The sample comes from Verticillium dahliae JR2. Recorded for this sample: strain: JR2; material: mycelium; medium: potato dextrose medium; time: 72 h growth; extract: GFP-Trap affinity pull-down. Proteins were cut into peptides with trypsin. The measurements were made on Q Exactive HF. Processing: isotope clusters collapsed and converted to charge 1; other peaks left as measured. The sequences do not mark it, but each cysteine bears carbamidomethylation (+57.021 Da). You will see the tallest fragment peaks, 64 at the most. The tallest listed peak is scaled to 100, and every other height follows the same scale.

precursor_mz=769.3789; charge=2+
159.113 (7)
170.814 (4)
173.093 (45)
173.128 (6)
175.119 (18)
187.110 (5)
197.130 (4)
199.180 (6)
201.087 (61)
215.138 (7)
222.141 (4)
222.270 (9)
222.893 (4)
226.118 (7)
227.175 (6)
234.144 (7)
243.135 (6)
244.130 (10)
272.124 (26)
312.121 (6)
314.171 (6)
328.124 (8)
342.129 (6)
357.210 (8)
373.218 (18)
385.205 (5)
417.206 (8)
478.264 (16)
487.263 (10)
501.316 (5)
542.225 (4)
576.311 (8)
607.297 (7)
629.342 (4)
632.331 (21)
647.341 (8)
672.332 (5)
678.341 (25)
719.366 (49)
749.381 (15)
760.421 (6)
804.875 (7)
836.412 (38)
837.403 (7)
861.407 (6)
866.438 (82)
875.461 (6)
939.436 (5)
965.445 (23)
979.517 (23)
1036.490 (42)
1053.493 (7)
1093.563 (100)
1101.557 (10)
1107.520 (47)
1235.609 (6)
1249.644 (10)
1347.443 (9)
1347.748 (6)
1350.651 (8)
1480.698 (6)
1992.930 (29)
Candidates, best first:
1. SSGGGVNLFSGTTPTR, probable, 90%
Theoretical neutral mass: 1536.7532 Da
Intensity explained: 35%
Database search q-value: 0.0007
From protein: Nucleoporin NUP37 (BJF96_g4956, A0AA44WHH4)
Protein's organism: Verticillium dahliae
Measured neutral mass: 1536.743 Da
Residues whose order the peaks leave open: S1-G4, G5-V6, G11-T13, P14-T15
Matched peaks:
y1: 175.12
b5-18: 328.12
y3: 373.22
b7-17: 542.23
y6: 632.33
b8: 672.33
y7: 719.37
y8: 866.44
y9: 979.52
y10: 1093.56
y12: 1249.64